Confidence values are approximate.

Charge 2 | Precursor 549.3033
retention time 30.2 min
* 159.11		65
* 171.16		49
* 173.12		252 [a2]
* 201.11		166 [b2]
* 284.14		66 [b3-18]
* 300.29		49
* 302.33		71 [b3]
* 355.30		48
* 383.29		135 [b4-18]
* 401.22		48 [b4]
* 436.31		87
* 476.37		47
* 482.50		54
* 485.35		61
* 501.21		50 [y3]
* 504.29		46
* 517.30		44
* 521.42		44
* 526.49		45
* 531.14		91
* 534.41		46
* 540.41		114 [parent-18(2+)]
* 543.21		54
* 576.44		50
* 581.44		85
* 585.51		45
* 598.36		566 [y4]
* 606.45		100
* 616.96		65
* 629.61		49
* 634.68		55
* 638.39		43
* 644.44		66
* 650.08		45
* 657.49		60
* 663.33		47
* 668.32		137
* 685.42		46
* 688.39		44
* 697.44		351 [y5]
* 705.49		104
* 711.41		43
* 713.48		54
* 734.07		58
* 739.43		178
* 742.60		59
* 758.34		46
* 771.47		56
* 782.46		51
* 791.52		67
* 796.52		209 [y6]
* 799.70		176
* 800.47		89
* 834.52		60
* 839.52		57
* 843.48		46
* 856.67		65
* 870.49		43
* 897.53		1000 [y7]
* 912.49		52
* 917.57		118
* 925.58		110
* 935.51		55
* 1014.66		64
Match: TVTVVPYYR
Assignment confidence: very strong
Not ruled out: none
Formula: C52H80N12O14 | Mass error: +0.3 ppm | Intensity explained: 47% | Bonds covered: 5 of 8 | Measured neutral mass: 1096.592 Da

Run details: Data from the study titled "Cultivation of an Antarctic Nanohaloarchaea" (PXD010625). Recorded for this sample: run type: fraction series; organism: Candidatus Nanohaloarchaeum antarcticus with Halorubrum lacusprofundi (enrichment co-culture); material: cells (whole cell protein extract); extract: SDS-PAGE gel slice, in-gel trypsin digest; fraction: gel slice 95-175 kDa. Proteolytic enzyme: trypsin. Measurements were performed with Orbitrap Fusion Lumos as the instrument. Low-resolution MS/MS; allow 0.5 m/z on fragment masses.